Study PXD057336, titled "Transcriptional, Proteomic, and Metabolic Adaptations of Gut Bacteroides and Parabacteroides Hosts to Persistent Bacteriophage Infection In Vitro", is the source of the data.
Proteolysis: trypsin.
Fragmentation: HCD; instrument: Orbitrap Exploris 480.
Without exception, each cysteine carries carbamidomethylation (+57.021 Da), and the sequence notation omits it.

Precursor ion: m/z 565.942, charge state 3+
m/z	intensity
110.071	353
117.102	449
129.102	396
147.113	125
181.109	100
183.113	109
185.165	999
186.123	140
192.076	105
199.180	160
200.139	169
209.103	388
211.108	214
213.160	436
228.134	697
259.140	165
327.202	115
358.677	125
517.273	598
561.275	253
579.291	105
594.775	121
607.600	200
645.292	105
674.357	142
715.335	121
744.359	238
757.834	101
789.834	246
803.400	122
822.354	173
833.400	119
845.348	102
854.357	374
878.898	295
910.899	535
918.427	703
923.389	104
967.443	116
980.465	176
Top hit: AHVGDVHFIQDNESK
P(correct): 90%
Mods: none | Chemical formula: C73H110N22O25 | Share of listed intensity explained: 23% | Backbone bonds with an ion: 5 of 14 | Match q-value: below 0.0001 | Source protein: dTDP-4-dehydrorhamnose 3,5-epimerase (rfbC, A0AAQ0LPM2) | Position in protein: 37-51 | Species: Bacteroides intestinalis | Stretches of unproven order: A1-H2, V3-V6, I9-S14
Annotated peaks: 110.071 [Imm-H], 129.102 [y(1)-H2O], 147.113 [y(1)], 181.109 [a(2)], 209.103 [b(2)], 358.677 [b(7)^2], 561.275 [b(6)-H2O], 579.291 [b(6)], 744.359 [y(13)^2], 833.400 [y(7)], 980.465 [y(8)]